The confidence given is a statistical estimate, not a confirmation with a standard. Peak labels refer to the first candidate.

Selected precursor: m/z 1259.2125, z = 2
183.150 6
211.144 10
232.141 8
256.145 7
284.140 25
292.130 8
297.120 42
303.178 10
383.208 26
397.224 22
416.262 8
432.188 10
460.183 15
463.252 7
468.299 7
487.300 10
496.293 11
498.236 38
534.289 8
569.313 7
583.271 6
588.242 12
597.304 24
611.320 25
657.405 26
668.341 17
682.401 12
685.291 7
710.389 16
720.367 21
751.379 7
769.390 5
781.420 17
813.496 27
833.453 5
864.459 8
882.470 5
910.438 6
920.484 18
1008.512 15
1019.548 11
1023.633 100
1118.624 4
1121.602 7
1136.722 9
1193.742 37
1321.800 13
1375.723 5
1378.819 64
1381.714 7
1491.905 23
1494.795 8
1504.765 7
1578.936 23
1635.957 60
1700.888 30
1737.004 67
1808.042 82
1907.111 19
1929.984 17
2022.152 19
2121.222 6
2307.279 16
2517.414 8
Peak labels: y2 at 232.141, y3 at 303.178, y4 at 416.262, y5 at 487.300, y7 at 657.405, y9 at 813.496, y11 at 1023.633, y12 at 1136.722, y13 at 1193.742, y14 at 1321.800, y15 at 1378.819, y16 at 1491.905, y17 at 1578.936, y18 at 1635.957, y19 at 1737.004, y20 at 1808.042, y21 at 1907.111, y22 at 2022.152, y23 at 2121.222, y24 at 2307.279, b2 at 211.144, b3 at 397.224, b4 at 496.293, b5 at 611.320, b6 at 710.389, b7 at 781.420, b8 at 882.470, b14 at 1381.714, b15 at 1494.795, b8-H2O at 864.459, b10-H2O at 1008.512, b11-H2O at 1121.602, a2 at 183.150, a4 at 468.299, precursor at 2517.414, internal PW-CO at 256.145, internal PW at 284.140, internal PWV at 383.208, internal PWVD at 498.236, internal PWVDV at 597.304, internal PWVDVA at 668.341
ID: IPWVDVATGSLGQGLPIGVGLALAGR (prob. 0.99)
Explained intensity: 78%
Cleavages seen: 20 of 25
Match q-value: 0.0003
Source protein: Transketolase 2 (tktB, A0ABY3YVY9)
Residues whose order the peaks leave open: I1-P2, P16-I17, G18-V19, G20-L21, G25-R26

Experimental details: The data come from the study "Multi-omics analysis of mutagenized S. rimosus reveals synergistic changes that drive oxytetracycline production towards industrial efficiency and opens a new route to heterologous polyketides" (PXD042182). The sample under study is from Streptomyces rimosus subsp. rimosus. The sample: material: cells. Proteins were subjected to digestion with trypsin. Measured on Q Exactive HF. The software merged each recognised isotope cluster into one peak at charge 1.